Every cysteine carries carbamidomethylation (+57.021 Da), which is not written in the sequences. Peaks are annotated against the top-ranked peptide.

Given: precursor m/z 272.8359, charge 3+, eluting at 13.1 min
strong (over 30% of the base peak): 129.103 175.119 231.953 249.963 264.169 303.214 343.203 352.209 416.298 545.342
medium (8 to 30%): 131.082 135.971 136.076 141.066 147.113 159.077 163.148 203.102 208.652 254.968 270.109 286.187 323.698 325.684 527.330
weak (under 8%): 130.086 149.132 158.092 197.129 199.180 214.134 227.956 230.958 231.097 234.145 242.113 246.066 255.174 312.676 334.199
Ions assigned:
ion	m/z
int. GT-CO	131.082
int. GT-H2O	141.066
y1-NH3+	158.092
int. GT	159.077
y1+	175.119
int. TE-CO	203.102
y3++	208.652
int. TE	231.097
y4-H2O++	264.169
y2-NH3+	286.187
y2+	303.214
y5++	323.698
y6-H2O++	343.203
y6++	352.209
y3+	416.298
y4-H2O+	527.330
y4+	545.342
Best hit: IGTEIKR, near certain, 99%
Molecular formula: C35H65N11O11; Theoretical neutral mass: 815.4865 Da; Cleavages seen: 6 of 6; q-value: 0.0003; From protein: Large ribosomal subunit protein eL29 (rpl29, Q54TW3); Order not fixed by the main ion series: none

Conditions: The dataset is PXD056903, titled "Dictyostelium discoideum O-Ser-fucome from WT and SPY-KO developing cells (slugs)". Material from Dictyostelium discoideum was analysed. Sample conditions: strain: AX3; genotype: wild type; treatment: immunoprecipitation with anti-O-Ser-fucose antibody; extract: anti-FOS immunoprecipitate. Protein cleavage by trypsin. Setup: Q Exactive Plus, HCD.